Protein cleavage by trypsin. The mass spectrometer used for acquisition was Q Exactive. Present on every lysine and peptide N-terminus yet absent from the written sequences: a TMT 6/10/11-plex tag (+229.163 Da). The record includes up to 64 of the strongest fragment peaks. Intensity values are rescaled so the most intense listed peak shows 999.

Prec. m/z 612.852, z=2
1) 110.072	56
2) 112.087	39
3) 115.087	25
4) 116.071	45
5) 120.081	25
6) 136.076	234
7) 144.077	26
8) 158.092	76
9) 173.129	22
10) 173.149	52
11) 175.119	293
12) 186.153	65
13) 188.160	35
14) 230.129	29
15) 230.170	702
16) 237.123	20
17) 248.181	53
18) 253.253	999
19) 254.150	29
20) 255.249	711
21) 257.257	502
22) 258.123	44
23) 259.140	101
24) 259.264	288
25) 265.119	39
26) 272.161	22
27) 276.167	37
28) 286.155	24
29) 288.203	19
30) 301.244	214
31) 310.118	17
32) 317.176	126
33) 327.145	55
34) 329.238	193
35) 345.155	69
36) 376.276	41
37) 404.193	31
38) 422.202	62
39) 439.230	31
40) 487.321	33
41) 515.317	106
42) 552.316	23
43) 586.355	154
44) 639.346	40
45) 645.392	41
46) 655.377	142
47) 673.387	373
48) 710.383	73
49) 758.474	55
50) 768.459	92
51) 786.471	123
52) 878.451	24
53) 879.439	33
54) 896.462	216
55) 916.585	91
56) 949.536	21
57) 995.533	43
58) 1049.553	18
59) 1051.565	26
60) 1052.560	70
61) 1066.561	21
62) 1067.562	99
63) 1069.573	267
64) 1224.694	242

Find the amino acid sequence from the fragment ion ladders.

Precursor neutral mass is 1223.689 Da (m/z 612.852, charge state 2+).

With water plus a proton (19.018) as the starting point, the y ladder from the C-terminus reads:
y1 175.119: +156.101 = R
y2 276.167: +101.048 = T
y3 439.230: +163.063 = Y
y4 552.316: +113.086 = L/I
y5 639.346: +87.030 = S
y6 710.383: +71.037 = A
y7 896.462: +186.079 = W
The gap from the last y ion to the whole peptide (MH+) is 328.23, which corresponds to V with the terminal +229.16

b series | from N-terminus | start H+ (1.007):
b1 329.238: +328.231 = V with the terminal +229.16
b2 515.317: +186.079 = W
b3 586.355: +71.038 = A
b4 673.387: +87.032 = S
b5 786.471: +113.084 = L/I
b6 949.536: +163.065 = Y
Last b ion to whole peptide (MH+, less water): 257.15 = a gap consistent with R + T

Answer: the peptide is VWASLYTR, with calculated mass 1223.687 Da. These steps cannot tell L from I.

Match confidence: very high, 99%
Fragment annotation: y1 at 175.119, y2 at 276.167, y3 at 439.230, y4 at 552.316, y5 at 639.346, y6 at 710.383, y7 at 896.462, b1 at 329.238, b2 at 515.317, b3 at 586.355, b4 at 673.387, b5 at 786.471, b6 at 949.536, y1-NH3 at 158.092, y2-NH3 at 259.140, y3-NH3 at 422.202, y7-H2O at 878.451, y7-NH3 at 879.439, b4-H2O at 655.377, b5-H2O at 768.459, a1 at 301.244, a2 at 487.321, a4 at 645.392, a5 at 758.474, precursor at 1224.694, int ASL-H2O at 254.150, int ASL at 272.161, int WAS-H2O at 327.145, int WAS at 345.155, Imm-R-NH3 at 112.087, Imm-Y at 136.076, cleaved tag at 230.170